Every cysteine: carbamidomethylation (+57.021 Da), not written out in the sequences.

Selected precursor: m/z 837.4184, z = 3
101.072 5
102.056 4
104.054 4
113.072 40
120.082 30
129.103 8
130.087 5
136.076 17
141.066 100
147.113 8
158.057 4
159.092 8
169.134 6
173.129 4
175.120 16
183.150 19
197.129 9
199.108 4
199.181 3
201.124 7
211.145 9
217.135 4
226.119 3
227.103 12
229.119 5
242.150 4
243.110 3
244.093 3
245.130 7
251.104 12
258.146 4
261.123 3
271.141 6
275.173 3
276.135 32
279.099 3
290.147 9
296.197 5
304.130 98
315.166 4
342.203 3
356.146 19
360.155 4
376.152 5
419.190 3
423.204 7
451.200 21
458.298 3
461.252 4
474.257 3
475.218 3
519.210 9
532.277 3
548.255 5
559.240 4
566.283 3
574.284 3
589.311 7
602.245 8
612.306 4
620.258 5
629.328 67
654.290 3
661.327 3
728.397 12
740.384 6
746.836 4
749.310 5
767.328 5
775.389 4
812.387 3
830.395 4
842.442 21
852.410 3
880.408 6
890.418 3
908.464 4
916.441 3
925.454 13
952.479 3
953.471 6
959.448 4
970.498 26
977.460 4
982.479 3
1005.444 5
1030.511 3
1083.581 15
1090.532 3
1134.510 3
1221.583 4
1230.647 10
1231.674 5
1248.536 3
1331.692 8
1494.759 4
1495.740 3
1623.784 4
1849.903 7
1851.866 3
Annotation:
141.07 → b1
304.13 → b2
629.33 → y5
113.07 → a1
276.14 → a2
120.08 → imm F
970.50 → y8
842.44 → y7
451.20 → b3
183.15 → int PI-CO
356.15 → int PEE
136.08 → imm Y
175.12 → y1
1083.58 → y9
925.45 → y15++
227.10 → int PE
728.40 → y6
1230.65 → y10
211.15 → int PI
519.21 → int PEEY
290.15 → y2
197.13 → int VP
1331.69 → y11
423.20 → a3
1849.90 → y15
245.13 → int FP
740.38 → b6-H2O
169.13 → int VP-CO
953.47 → y8-NH3
620.26 → int PEEYT
767.33 → int PEEYTF
548.26 → b4
101.07 → imm Q
1494.76 → y12
217.14 → int FP-CO
315.17 → y5++
242.15 → int IQ
199.11 → int PE-CO
102.06 → imm E
612.31 → y5-NH3
532.28 → y4
566.28 → int PIPEE
243.11 → int QN
952.48 → y8-H2O
419.19 → y3
916.44 → y15-H2O++
First choice: (carb)-PYFPIPEEYTFIQNVPLEDR - 99%
Elemental formula: C118H168N26O35 | Theoretical neutral mass: 2509.2165 Da | Share of listed intensity explained: 76% | Cleavages seen: 17 of 19 | Taxon: Homo sapiens | Measured neutral mass: 2509.233 Da

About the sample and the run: Source species: Homo sapiens. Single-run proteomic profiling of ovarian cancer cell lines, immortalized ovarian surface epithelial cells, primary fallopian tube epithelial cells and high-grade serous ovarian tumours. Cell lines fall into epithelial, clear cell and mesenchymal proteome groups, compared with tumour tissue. Sample conditions: material: cell line; strain: TYKNU. For digestion, trypsin was used. Ions fragmented via HCD.